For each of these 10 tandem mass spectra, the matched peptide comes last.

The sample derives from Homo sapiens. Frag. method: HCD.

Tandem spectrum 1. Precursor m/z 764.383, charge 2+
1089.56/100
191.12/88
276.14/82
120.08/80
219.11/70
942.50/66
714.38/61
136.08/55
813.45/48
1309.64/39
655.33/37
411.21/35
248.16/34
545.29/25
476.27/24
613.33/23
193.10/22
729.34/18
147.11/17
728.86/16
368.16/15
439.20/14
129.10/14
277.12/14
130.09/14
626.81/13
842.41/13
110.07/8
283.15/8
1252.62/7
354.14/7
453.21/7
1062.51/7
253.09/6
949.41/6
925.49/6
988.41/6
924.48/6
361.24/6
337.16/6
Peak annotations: 147.11 = y1 +K, 248.16 = y2 +T, 361.24 = y3 +I, 476.27 = y4 +D, 613.33 = y5 +H, 714.38 = y6 +T, 813.45 = y7 +V, 942.50 = y8 +E, 1089.56 = y9 +F, 545.29 = y9++, 1252.62 = y10 +Y, 626.81 = y10++, 1309.64 = y11 +G, 655.33 = y11++, 728.86 = y12++ +F, 219.11 = b2 +AF, 276.14 = b3 +G, 439.20 = b4 +Y, 129.10 = y1-H2O, 130.09 = y1-NH3, 924.48 = y8-H2O, 191.12 = a2, 411.21 = a4, 253.09 = internal HD, 277.12 = internal FE, 354.14 = internal THD, 368.16 = internal FGY, 453.21 = internal VTHD, 110.07 = Imm-H, 120.08 = Imm-F, 136.08 = Imm-Y, 925.49 = y8-H2O 13C
Rank 1: AFGYFEVTHDITK
P(correct): 99%
Other candidates: none close
Formula: C72H102N16O21 | From protein: Catalase (CAT, P04040) | Location: 81-93 | Species: Homo sapiens | Order not fixed by the main ion series: none

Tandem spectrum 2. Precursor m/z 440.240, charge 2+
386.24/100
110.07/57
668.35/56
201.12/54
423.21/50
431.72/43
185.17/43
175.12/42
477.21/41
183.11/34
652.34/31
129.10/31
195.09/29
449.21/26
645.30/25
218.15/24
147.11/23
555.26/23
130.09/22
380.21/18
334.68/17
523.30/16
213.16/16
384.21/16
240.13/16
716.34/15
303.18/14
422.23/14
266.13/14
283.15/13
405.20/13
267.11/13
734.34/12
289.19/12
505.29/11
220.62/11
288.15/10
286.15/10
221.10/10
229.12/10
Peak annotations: 147.11 = y1 +K, 218.15 = y2 +A, 289.19 = y3 +A, 386.24 = y4 +P, 523.30 = y5 +H, 652.34 = y6 +Q[Deamidated], 129.10 = y1-H2O, 130.09 = y1-NH3, 201.12 = y2-NH3, 477.21 = b4-NH3, 645.30 = b6-NH3, 716.34 = b7-NH3, 431.72 = prec-NH3++, 229.12 = internal VQ[Deamidated], 240.13 = internal PAA, 267.11 = internal Q[Deamidated]H, 110.07 = Imm-H
Rank 1: QVQ[Deamidated]HPAAK
P(correct): 98%
Other candidates: none close
Formula: C38H62N12O12 | From protein: T-complex protein 1 subunit gamma (CCT3, P49368) | Location: 71-78 | Species: Homo sapiens | Order not fixed by the main ion series: Q1-V2

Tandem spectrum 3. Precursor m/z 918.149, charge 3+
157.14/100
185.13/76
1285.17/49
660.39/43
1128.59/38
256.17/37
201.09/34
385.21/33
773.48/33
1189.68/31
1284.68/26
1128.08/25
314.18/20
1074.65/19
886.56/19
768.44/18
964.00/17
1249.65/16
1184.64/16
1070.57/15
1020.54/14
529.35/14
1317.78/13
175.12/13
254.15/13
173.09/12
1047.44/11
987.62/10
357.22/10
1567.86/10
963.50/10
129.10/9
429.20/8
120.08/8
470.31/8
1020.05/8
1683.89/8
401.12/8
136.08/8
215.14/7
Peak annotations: 175.12 = y1 +R, 529.35 = y4 +QLL, 660.39 = y5 +M, 773.48 = y6 +I, 886.56 = y7 +L, 987.62 = y8 +T, 1074.65 = y9 +S, 1189.68 = y10 +D, 1317.78 = y11 +K, 1567.86 = y13 +SY, 963.50 = y16++ +NED, 1020.05 = y17++ +L, 1070.57 = y18++ +T, 1128.08 = y19++ +D, 1184.64 = y20++ +L, 1284.68 = y22++ +AE, 185.13 = b2 +AI, 256.17 = b3 +A, 385.21 = b4 +E, 157.14 = a2, 357.22 = a4, 173.09 = internal AE-CO, 201.09 = internal AE, 215.14 = internal TL, 314.18 = internal IAE, 429.20 = internal AELD, 136.08 = Imm-Y, 964.00 = y16++ 13C, 1128.59 = y19++ 13C, 1285.17 = y22++ 13C
Rank 1: AIAELDTLNEDSYKDSTLIMQLLR
P(correct): 99%
Other candidates: none close
Formula: C119H198N30O42S | Order not fixed by the main ion series: A1-I2, N9-D11, S12-Y13, Q21-L23

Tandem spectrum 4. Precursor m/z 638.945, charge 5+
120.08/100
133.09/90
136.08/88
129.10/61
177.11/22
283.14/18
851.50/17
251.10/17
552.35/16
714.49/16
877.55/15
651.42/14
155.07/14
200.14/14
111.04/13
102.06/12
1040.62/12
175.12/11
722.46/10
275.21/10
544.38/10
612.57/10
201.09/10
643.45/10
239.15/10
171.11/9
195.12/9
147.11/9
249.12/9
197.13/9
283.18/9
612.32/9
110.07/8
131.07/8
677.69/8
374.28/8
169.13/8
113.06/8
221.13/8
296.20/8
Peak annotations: 147.11 = y1 +K, 275.21 = y2 +K, 374.28 = y3 +V, 544.38 = y5 +AV, 643.45 = y6 +V, 714.49 = y7 +A, 877.55 = y8 +Y, 1040.62 = y9 +Y, 552.35 = b5, 651.42 = b6 +V, 722.46 = b7 +A, 851.50 = b8 +E, 129.10 = y1-H2O, 200.14 = a2, 169.13 = internal PV-CO, 171.11 = internal VA, 197.13 = internal PV, 201.09 = internal AE, 221.13 = internal TF-CO, 249.12 = internal TF, 296.20 = internal PVV, 102.06 = Imm-E, 120.08 = Imm-F, 136.08 = Imm-Y
Rank 1: NLKPVVAEFYGSKEDPQTFYYAVAVVKK
P(correct): 90%
Other candidates: none close
Formula: C151H228N34O42 | From protein: Serotransferrin (TF, P02787) | Location: 95-122 | Species: Homo sapiens | Order not fixed by the main ion series: N1-V5, F9-F19, A24-V25

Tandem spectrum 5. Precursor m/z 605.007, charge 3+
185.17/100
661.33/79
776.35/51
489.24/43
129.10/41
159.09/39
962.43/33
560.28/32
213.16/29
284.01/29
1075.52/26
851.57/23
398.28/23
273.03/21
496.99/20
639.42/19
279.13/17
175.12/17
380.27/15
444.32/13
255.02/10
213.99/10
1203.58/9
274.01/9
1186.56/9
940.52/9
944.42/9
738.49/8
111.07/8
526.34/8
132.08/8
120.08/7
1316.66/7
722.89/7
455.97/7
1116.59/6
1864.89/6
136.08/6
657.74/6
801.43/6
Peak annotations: 175.12 = y1 +R, 489.24 = y4 +GQE, 560.28 = y5 +A, 661.33 = y6 +T, 776.35 = y7 +D, 962.43 = y8 +W, 1075.52 = y9 +I, 1203.58 = y10 +Q, 1316.66 = y11 +I, 738.49 = b6, 851.57 = b7 +I, 944.42 = y8-H2O, 1186.56 = y10-NH3, 159.09 = Imm-W
Rank 1: IKVRIQIWDTAGQER
P(correct): 98%
Other candidates: none close
Formula: C80H133N25O23 | From protein: Ras-related protein Rab-15 (RAB15, P59190) | Location: 55-69 | Species: Homo sapiens | Order not fixed by the main ion series: I1-R4, G12-E14

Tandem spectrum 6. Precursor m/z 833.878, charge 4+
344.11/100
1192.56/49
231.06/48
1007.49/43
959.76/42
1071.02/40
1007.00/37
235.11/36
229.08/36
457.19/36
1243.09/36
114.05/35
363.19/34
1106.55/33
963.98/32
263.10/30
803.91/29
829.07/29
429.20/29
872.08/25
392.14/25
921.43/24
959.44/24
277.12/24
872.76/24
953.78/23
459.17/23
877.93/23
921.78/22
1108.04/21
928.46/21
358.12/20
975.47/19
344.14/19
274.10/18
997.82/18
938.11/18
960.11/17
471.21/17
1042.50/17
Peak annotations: 803.91 = y14++, 1007.00 = y18++, 1071.02 = y20++ +GA, 1106.55 = y21++ +A, 1192.56 = y23++ +GD, 1243.09 = y24++ +T, 829.07 = y24+++, 872.08 = y25+++ +E, 959.44 = y27+++ +DF, 114.05 = b1 +[Acetyl]-A, 229.08 = b2 +D, 344.11 = b3 +D, 457.19 = b4 +L, 429.20 = a4, 231.06 = internal DD, 235.11 = internal DF-CO, 263.10 = internal DF, 274.10 = internal TGD, 277.12 = internal FE, 344.14 = internal DDL, 392.14 = internal DFE
Rank 1: [Acetyl]-ADDLDFETGDAGASATFPMQC[Carbamidomethyl]SALRKNGFVV
P(correct): 90%
Other candidates: none close
Formula: C143H218N38O50S2 | Order not fixed by the main ion series: D5-F6, G9-D10, G12-A13, S14-F17, P18-V31

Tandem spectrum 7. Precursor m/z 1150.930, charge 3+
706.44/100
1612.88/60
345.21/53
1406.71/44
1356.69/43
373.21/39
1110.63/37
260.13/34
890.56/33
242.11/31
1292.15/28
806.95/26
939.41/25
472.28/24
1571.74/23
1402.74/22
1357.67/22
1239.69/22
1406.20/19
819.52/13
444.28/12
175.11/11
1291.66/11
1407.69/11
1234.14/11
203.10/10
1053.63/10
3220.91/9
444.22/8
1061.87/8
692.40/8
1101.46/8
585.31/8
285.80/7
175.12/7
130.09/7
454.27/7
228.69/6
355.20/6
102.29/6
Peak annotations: 175.12 = y1 +R, 706.44 = y6, 819.52 = y7 +L, 890.56 = y8 +A, 1053.63 = y9 +Y, 1110.63 = y10 +G, 1239.69 = y11 +E, 1402.74 = y12 +Y, 1612.88 = y14 +PI, 806.95 = y14++, 345.21 = y6-NH3++, 175.11 = internal TT-CO, 203.10 = internal TT, 242.11 = internal TTG-H2O, 260.13 = internal TTG, 373.21 = internal TTGI
Rank 1: [Acetyl]-GRTTGIVMDSGDGVTHIVPIYEGYALPHAILR
P(correct): 90%
Other candidates: none close
Formula: C154H244N42O46S | From protein: Beta-actin-like protein 2 (ACTBL2, Q562R1) | Location: 147-178 | Species: Homo sapiens | Order not fixed by the main ion series: G1-V18, P19-I20, P27-L31

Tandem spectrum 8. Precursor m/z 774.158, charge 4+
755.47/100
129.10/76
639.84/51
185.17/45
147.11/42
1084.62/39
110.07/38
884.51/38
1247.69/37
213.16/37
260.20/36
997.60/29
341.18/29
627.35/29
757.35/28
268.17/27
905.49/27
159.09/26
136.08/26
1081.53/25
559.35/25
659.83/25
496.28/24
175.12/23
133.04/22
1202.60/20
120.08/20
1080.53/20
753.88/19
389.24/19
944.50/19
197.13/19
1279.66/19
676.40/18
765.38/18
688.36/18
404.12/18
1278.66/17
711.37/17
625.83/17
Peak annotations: 147.11 = y1 +K, 260.20 = y2 +L, 389.24 = y3 +E, 559.35 = y5 +AV, 755.47 = y7 +PV, 884.51 = y8 +E, 997.60 = y9 +L, 1084.62 = y10 +S, 1247.69 = y11 +Y, 213.16 = b2 +VL, 1278.66 = b12, 639.84 = b12++, 688.36 = b13++ +P, 753.88 = b14++ +M, 129.10 = y1-H2O, 185.17 = a2, 197.13 = internal VP, 268.17 = internal PVA, 341.18 = internal PDK, 496.28 = internal PVAVE, 110.07 = Imm-H, 136.08 = Imm-Y, 1279.66 = b12 13C
Rank 1: VLM[Oxidation]SHLGRPDGVPMPDKYSLEPVAVELK
P(correct): 90%
Other candidates: none close
Formula: C138H225N35O41S2 | From protein: Phosphoglycerate kinase 1 (PGK1, P00558) | Location: 59-86 | Species: Homo sapiens | Order not fixed by the main ion series: V1-L2, M3-V12, P15-K17, P22-V23, A24-V25

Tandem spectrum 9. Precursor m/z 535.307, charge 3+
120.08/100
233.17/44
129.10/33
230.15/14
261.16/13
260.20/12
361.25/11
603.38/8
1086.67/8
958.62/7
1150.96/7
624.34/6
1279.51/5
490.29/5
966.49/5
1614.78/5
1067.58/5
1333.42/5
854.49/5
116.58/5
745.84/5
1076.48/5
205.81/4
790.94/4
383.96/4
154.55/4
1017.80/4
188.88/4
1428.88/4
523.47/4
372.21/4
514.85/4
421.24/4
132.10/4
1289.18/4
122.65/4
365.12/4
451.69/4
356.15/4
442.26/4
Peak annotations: 132.10 = y1 +L, 260.20 = y2 +K, 361.25 = y3 +T, 490.29 = y4 +E, 603.38 = y5 +L, 1086.67 = y9, 261.16 = b2 +FL, 233.17 = a2, 230.15 = internal TK, 120.08 = Imm-F
Rank 1: FLEQQNKLLETKL
P(correct): 99%
Other candidates: none close
Formula: C73H122N18O22 | Order not fixed by the main ion series: F1-L2, E3-Q4, Q5-L8

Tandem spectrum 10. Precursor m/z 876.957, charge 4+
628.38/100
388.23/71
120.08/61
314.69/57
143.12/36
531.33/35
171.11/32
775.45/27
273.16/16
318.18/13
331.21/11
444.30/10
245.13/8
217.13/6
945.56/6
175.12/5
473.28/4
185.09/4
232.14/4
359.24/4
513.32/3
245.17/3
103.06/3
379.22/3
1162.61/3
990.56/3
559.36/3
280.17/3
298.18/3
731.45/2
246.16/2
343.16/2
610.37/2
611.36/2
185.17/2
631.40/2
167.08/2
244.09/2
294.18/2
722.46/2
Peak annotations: 175.12 = y1 +R, 246.16 = y2 +A, 359.24 = y3 +L, 559.36 = y5 +TV, 731.45 = y7 +TA, 990.56 = y10 +GTT, 1162.61 = y12 +GD, 171.11 = b1 +[Acetyl]-K, 273.16 = b7+++, 945.56 = b8 +K, 473.28 = b8++, 143.12 = a1, 244.09 = internal AGD, 343.16 = internal VQD
Rank 1: [Acetyl]-KYKNIGAKLVQDVANNTNEEAGDGTTTATVLAR
P(correct): 90%
Other candidates: none close
Formula: C148H246N44O54 | From protein: 60 kDa heat shock protein, mitochondrial (HSPD1, P10809) | Location: 89-121 | Species: Homo sapiens | Order not fixed by the main ion series: Y2-A7, L9-A21, G22-D23, G24-T26, T27-A28, T29-V30